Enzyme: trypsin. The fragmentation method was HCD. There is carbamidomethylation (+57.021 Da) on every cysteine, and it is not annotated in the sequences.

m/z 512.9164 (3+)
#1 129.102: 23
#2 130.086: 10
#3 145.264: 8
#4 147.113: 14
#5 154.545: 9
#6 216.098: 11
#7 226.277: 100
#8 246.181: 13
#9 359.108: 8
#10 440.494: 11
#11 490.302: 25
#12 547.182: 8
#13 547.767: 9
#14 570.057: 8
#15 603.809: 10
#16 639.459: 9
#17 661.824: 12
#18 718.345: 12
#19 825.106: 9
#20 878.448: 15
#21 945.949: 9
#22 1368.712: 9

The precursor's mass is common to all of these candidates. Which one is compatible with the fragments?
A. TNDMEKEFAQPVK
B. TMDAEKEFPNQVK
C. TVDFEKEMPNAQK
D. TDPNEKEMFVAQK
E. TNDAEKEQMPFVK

E. A count of matched b and y ions gives 5 for A, 3 for B, 2 for C, 2 for D and 7 for E.

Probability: 0.99
Ion assignments:
  490.302 y4
  129.102 y1-H2O
  878.448 y7
  147.113 y1
  246.181 y2
  718.345 y12 2+
  216.098 b2
  130.086 y1-NH3
  603.809 y10 2+